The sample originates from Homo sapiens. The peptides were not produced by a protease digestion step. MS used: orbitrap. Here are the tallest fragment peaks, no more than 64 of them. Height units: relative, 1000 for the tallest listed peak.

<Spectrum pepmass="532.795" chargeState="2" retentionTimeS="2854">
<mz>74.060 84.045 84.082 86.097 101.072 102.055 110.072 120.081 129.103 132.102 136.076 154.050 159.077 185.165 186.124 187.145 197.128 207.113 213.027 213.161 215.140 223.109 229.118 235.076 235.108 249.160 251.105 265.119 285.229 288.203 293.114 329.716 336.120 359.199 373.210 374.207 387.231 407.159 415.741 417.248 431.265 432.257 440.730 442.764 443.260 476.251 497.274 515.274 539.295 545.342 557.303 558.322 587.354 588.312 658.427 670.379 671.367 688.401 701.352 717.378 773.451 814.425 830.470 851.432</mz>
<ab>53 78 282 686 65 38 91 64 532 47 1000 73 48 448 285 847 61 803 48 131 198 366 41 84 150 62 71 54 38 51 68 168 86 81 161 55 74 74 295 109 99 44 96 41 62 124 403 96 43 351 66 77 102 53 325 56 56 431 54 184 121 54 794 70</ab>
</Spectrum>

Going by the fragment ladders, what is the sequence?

Precursor m/z = 532.795, charge = 2+, neutral mass = 1063.575 Da.

Take water plus a proton (19.018) as the start and read the y series from the C-terminus:
y1 132.102: +113.084 = L/I
y2 288.203: +156.101 = R
y3 417.248: +129.045 = E
y4 545.342: +128.094 = K
y5 658.427: +113.085 = L/I
y6 773.451: +115.024 = D
y7 830.470: +57.019 = G
Difference between MH+ and the last y ion: 234.11 = a gap (could be A + Y, or F + S, or H + P, in either order)

b-ion ladder, read starting at the N-terminus, from a single proton (1.007):
b2 235.108: +234.101 = a gap (could be A + Y, or F + S, or H + P, in either order)
b4 407.159: +172.051 = a gap (could be D + G, in either order)

Combined: (234.101 Da)GDLKERL. These steps give only the mass of each gap. Each L may be isoleucine.

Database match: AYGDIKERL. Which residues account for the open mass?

234.101 Da is AY, whose residues add up to 234.100.
The whole peptide comes to 1063.566 Da, against 1063.575 measured.

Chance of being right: 0.99
Matched peaks: E-H2O immonium 84.05 | K-NH3 immonium 84.08 | L/I immonium 86.10 | E immonium 102.06 | y1 132.10 | Y immonium 136.08 | a2 207.11 | internal DI 229.12 | b2 235.11 | y2 288.20 | y5 2+ 329.72 | internal YGD 336.12 | y6 2+ 387.23 | b4 407.16 | y7 2+ 415.74 | y3 417.25 | y8 2+ 497.27 | y4 545.34 | y5 658.43 | y6 773.45 | y7 830.47